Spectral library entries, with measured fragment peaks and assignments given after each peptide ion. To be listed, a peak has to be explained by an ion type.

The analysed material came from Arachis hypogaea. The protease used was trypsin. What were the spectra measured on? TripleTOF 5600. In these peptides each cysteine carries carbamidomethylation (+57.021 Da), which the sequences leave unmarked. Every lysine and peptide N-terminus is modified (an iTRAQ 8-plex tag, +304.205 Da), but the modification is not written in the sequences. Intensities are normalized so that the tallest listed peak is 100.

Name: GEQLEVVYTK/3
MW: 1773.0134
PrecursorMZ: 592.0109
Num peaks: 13
136.0741 94 Imm-Y
362.2348 38 b(1)
451.3164 100 y(1)
463.2745 10 a(2)
491.2805 52 b(2)
552.3629 44 y(2)
619.3368 100 b(3)
704.4222 10 a(4)
715.4263 21 y(3)
732.4085 34 b(4)
861.4736 82 b(5)
960.5485 28 b(6)
1059.5825 13 b(7)
Confidence in the match: high, 99%

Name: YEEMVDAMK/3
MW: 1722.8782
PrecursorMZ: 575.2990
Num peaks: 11
136.0764 54 Imm-Y
305.2150 22 whole tag
451.3170 100 y(1)
468.2814 22 b(1)
569.3204 12 a(2)
582.3578 10 y(2)
597.3082 22 b(2)
653.3882 13 y(3)
698.3544 16 a(3)
726.3641 67 b(3)
857.4155 24 b(4)
Confidence in the match: high, 99%

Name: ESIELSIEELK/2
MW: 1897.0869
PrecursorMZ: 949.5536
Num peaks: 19
406.2588 1 a(1)
434.2566 5 b(1)
451.3095 4 y(1)
521.2869 4 b(2)
564.3975 4 y(2)
616.3492 1 b(3)-18
634.3638 2 b(3)
724.4133 2 y(10)-17^2+
763.4017 4 b(4)
822.4818 4 y(4)
876.4933 2 b(5)
940.5331 2 prec-18^2+
945.5169 2 b(6)-18
963.5215 2 b(6)
1058.6217 3 b(7)-18
1205.6610 1 b(8)
1264.7372 3 y(8)
1464.8499 2 y(10)
1898.0891 100 prec
Confidence in the match: high, 99%

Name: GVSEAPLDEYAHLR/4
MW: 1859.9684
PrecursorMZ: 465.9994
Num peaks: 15
136.0766 76 Imm-Y
175.1196 38 y(1)
271.1775 15 y(2)-17
288.2007 63 y(2)
362.2280 100 b(1)
408.2368 14 y(3)-17
433.3052 19 a(2)
461.3115 35 b(2)
496.2991 22 y(4)
530.3195 20 b(3)-18
557.2933 19 y(9)^2+
659.3624 31 y(5)
677.3665 15 b(4)
788.4074 17 y(6)
903.4327 34 y(7)
Confidence in the match: high, 99%